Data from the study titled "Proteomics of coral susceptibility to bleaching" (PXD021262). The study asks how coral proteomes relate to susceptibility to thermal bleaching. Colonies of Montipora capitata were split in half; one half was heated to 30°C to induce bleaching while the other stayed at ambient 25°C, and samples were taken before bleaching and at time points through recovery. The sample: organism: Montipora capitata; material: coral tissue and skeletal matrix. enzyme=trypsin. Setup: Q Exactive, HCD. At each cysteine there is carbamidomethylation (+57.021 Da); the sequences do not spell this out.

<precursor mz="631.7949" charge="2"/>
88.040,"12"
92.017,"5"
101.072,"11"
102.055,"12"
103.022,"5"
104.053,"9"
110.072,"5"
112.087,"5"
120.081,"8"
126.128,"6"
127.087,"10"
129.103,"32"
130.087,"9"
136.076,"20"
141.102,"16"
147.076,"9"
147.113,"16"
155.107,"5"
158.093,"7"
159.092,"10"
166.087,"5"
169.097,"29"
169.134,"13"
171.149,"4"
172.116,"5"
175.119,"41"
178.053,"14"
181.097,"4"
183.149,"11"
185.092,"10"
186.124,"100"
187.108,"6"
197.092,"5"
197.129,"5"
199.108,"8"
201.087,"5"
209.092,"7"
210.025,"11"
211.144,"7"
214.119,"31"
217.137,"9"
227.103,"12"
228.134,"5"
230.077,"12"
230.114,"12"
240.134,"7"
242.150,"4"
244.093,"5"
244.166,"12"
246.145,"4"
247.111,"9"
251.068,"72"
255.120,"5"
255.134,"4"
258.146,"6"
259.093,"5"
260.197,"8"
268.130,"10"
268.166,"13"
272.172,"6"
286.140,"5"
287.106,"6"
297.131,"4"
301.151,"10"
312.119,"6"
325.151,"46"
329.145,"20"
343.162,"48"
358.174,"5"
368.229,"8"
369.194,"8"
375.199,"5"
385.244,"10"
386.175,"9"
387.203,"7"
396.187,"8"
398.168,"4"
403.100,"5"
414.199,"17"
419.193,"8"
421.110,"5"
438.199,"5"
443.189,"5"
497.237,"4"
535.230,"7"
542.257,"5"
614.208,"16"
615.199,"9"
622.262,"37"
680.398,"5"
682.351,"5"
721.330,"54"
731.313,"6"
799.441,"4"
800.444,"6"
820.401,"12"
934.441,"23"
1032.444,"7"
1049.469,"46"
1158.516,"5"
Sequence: NVDNVVSCAER
Estimated confidence: 0.99
Could also be: none
Modified residues: only the fixed ones
Elemental formula: C49H83N17O20S
Calculated mass: 1261.5721 Da
Bonds covered: 8 of 10
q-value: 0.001
Marked peaks:
- 88.040: immonium D
- 102.055: immonium E
- 112.087: immonium R-NH3
- 158.093: y1-NH3
- 175.119: y1
- 186.124: a2
- 197.092: b2-NH3
- 214.119: b2
- 301.151: a3
- 312.119: b3-NH3
- 329.145: b3
- 358.174: y3-NH3
- 375.199: y3
- 443.189: b4
- 535.230: y4
- 542.257: b5
- 622.262: y5
- 721.330: y6
- 820.401: y7
- 934.441: y8
- 1032.444: y9-NH3
- 1049.469: y9